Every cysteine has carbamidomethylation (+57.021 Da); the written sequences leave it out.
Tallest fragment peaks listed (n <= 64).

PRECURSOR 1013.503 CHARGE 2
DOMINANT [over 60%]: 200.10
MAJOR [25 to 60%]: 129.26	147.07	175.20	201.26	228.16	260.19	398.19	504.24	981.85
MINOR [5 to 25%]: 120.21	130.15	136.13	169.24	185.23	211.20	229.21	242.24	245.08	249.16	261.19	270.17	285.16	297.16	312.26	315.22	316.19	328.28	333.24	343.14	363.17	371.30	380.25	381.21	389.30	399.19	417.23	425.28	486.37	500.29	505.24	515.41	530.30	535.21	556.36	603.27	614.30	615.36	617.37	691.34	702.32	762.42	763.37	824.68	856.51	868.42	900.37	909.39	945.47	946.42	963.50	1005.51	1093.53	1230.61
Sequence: NISTYAM(ox)HFTNLLDELK (confidence 99%)
Mods: oxidation on M7
Formula: C90H140N22O29S
Theoretical neutral mass: 2024.9877 Da
Explained intensity: 39%
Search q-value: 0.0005
From protein: Uncharacterized protein (SPN3US_0022, G5DEB5)
Species: Salmonella phage
Precursor neutral mass: 2024.991 Da
Residues the ladder does not order: N1-I2, T4-M7, H8-F9, T10-L12
Peak assignments:
147.07,y1
260.19,y2
389.30,y3
504.24,y4
617.37,y5
945.47,y8
615.36,y10^2
856.51,y14^2
228.16,b2
315.22,b3
242.24,y2-18
211.20,b2-17
297.16,b3-18
398.19,b4-18
200.10,a2
120.21,immonium F
136.13,immonium Y
505.24,y4 isotope

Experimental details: Taxonomy: Salmonella phage SPN3US. Experimental condition: material: cells; medium: M9CA medium with glucose. The digest was prepared with trypsin. Which instrument? Orbitrap Fusion Lumos. Expect fragment mass errors of up to 0.5 m/z.